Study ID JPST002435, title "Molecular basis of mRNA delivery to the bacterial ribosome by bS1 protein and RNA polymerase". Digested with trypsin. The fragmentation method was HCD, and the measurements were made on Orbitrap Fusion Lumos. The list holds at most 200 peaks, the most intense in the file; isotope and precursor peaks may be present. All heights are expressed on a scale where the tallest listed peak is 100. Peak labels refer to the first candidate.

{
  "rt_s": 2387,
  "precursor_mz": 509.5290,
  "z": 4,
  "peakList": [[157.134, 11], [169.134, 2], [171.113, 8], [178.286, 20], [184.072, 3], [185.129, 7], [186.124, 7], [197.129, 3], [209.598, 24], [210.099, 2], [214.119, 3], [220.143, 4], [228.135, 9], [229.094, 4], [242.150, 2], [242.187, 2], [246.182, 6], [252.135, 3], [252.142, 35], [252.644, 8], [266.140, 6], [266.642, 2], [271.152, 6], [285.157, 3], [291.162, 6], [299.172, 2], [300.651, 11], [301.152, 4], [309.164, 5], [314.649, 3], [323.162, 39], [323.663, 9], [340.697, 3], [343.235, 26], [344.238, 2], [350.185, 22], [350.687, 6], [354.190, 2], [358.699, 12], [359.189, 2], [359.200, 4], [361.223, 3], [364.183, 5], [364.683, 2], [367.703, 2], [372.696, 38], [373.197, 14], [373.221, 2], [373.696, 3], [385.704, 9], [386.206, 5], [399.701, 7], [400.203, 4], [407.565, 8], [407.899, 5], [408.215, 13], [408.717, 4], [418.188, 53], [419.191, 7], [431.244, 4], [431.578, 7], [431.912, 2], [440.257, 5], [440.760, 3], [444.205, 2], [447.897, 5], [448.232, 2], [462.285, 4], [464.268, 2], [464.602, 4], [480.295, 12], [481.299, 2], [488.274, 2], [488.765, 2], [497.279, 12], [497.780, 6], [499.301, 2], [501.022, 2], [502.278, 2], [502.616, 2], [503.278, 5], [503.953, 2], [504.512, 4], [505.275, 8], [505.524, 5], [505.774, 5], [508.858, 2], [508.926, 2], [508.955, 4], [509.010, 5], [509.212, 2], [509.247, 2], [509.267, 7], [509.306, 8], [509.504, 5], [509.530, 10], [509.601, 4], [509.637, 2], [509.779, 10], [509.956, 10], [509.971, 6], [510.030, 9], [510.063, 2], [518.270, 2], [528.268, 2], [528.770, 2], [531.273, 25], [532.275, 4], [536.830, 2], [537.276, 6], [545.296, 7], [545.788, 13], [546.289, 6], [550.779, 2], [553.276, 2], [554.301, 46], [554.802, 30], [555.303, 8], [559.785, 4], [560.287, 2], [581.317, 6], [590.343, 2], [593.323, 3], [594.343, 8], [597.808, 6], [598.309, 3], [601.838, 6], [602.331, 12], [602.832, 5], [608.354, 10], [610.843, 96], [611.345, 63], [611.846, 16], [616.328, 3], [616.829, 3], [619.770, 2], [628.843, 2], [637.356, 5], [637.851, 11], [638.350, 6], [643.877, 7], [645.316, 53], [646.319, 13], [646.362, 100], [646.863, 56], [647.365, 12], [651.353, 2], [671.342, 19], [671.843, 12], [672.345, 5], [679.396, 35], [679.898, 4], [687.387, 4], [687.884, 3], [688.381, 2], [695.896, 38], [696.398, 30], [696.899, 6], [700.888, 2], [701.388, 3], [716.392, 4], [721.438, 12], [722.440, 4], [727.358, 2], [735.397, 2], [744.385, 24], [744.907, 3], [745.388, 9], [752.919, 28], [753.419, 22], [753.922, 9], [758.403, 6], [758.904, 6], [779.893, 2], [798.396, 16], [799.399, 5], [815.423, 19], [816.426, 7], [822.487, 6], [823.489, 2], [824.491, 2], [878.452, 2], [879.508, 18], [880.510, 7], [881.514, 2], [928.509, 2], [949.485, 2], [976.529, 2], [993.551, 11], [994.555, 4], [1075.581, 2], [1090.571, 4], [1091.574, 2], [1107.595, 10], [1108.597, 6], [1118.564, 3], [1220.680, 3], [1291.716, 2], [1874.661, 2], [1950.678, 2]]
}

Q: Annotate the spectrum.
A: 246.18 y2, 343.24 y3, 480.30 y4, 608.35 y5, 721.44 y6, 361.22 y6++, 822.49 y7, 879.51 y8, 440.26 y8++, 993.55 y9, 497.28 y9++, 1107.60 y10, 554.30 y10++, 1220.68 y11, 610.84 y11++, 407.57 y11+++, 1291.72 y12, 646.36 y12++, 431.24 y12+++, 695.90 y13++, 464.27 y13+++, 752.92 y14++, 502.28 y14+++, 271.15 b2, 418.19 b3, 209.60 b3++, 531.27 b4, 266.14 b4++, 645.32 b5, 323.16 b5++, 744.39 b6, 372.70 b6++, 815.42 b7, 408.22 b7++, 928.51 b8, 462.29 y4-H2O, 976.53 y9-NH3, 488.27 y9-H2O++, 488.77 y9-NH3++, 1090.57 y10-NH3, 545.30 y10-H2O++, 545.79 y10-NH3++, 601.84 y11-H2O++, 602.33 y11-NH3++, 637.36 y12-H2O++, 637.85 y12-NH3++, 687.39 y13-NH3++, 354.19 b3-CH4SO, 581.32 b5-CH4SO, 314.65 b5-NH3++, 727.36 b6-NH3, 364.18 b6-NH3++, 798.40 b7-NH3, 399.70 b7-NH3++, 503.28 a4, 716.39 a6, 505.28 parent-NH3++++, 509.53 parent++++, 157.13 int(AL-CO), 169.13 int(PV-CO), 171.11 int(VA), 185.13 int(AL), 186.12 int(NV-CO), 197.13 int(PV), 214.12 int(NV), 228.14 int(IN), 229.09 int(NN), 242.15 int(LQ), 285.16 int(NVA), 299.17 int(ALN), 386.21 int(NGTL), 210.10 b3++ M+1, 266.64 b4++ M+1, 323.66 b5++ M+1, 344.24 y3 M+1, 364.68 b6-NH3++ M+1, 373.20 b6++ M+1, 373.70 b6++ M+2, 400.20 b7-NH3++ M+1, 407.90 y11+++ M+1, 408.72 b7++ M+1, 419.19 b3 M+1, 440.76 y8++ M+1, 464.60 y13+++ M+1, 481.30 y4 M+1, 497.78 y9++ M+1, 502.62 y14+++ M+1, 505.52 parent-NH3++++ M+1, 505.77 parent-NH3++++ M+2, 509.78 parent++++ M+1, 510.03 parent++++ M+2, 532.28 b4 M+1, 546.29 y10-NH3++ M+1, 554.80 y10++ M+1, 555.30 y10++ M+2, 602.83 y11-NH3++ M+1, 611.35 y11++ M+1, 611.85 y11++ M+2, 638.35 y12-NH3++ M+1, 646.32 b5 M+1, 646.86 y12++ M+1, 647.37 y12++ M+2, 687.88 y13-NH3++ M+1, 688.38 y13-NH3++ M+2, 696.40 y13++ M+1, 696.90 y13++ M+2, 722.44 y6 M+1, 745.39 b6 M+1, 753.42 y14++ M+1, 753.92 y14++ M+2, 799.40 b7-NH3 M+1, 816.43 b7 M+1, 823.49 y7 M+1, 880.51 y8 M+1, 881.51 y8 M+2, 994.56 y9 M+1, 1091.57 y10-NH3 M+1, 1108.60 y10 M+1

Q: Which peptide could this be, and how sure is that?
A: RNM[+15.9949]INVALNNGTLQHPVK
Estimated probability: 99%

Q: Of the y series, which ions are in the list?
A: y2, y3, y4, y5, y6, y7, y8, y9, y10, y11, y12, y13 and y14.

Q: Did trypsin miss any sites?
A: Yes: after R1 (1 in all).

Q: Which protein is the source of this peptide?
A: Small ribosomal subunit protein uS5 (rpsE, P0A7W3), residues 69 to 86.